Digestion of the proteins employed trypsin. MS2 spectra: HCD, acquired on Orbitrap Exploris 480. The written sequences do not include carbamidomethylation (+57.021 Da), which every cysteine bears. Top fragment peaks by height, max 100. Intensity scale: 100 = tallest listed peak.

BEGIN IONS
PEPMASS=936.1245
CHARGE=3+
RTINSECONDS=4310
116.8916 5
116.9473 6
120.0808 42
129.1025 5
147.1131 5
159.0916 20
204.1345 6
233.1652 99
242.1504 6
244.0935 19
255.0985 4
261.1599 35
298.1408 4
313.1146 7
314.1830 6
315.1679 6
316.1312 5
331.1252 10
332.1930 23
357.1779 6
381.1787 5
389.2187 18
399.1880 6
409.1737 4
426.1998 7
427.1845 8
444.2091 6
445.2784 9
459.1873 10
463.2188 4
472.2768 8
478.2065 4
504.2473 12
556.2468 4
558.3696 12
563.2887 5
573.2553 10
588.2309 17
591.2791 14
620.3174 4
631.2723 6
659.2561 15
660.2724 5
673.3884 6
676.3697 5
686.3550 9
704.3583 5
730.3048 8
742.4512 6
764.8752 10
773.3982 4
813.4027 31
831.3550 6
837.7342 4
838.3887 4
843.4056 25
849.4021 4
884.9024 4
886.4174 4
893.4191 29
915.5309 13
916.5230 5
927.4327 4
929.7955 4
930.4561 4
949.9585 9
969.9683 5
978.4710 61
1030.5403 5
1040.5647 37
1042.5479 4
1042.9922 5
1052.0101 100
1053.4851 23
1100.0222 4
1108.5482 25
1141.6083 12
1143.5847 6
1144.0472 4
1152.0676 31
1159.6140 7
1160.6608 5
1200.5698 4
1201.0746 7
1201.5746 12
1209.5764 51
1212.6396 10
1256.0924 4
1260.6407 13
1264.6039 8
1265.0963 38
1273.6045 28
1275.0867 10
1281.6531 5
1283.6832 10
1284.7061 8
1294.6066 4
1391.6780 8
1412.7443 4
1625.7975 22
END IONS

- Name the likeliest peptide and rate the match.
  FIQDSIFGLCPHMTEDNKDLIQGK (prob. 99%)

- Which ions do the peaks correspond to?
  y18^2+ = 1052.0101, a2 = 233.1652, y17^2+ = 978.4710, y21^2+ = 1209.5764, immonium F = 120.0808, y22-17^2+ = 1265.0963, b2 = 261.1599, y20^2+ = 1152.0676, y14^2+ = 813.4027, y15^2+ = 893.4191, y22^2+ = 1273.6045, y19^2+ = 1108.5482, y3 = 332.1930, y14 = 1625.7975, int. QD = 244.0935, b3 = 389.2187, b5 = 591.2791, y11 = 1260.6407, y8 = 915.5309, b4 = 504.2473, y21-17^2+ M+1 = 1201.5746, y13^2+ = 764.8752, int. QDS = 331.1252, y16^2+ = 949.9585, b6-18 = 686.3550, y4 = 445.2784, y12 = 1391.6780, y22-18^2+ = 1264.6039, y21-17^2+ = 1201.0746, int. QDS-18 = 313.1146, y2 = 204.1345, y3-18 = 314.1830, y6 = 673.3884, int. IQDS = 444.2091, y3-17 = 315.1679, int. IQD = 357.1779, int. IQ = 242.1504, y1-18 = 129.1025, y18-18^2+ = 1042.9922, y1 = 147.1131, b6 = 704.3583, a6 = 676.3697, y22^3+ = 849.4021, prec-17^3+ = 930.4561, y21-18^2+ = 1200.5698, y15-17^2+ = 884.9024, int. DSIF = 463.2188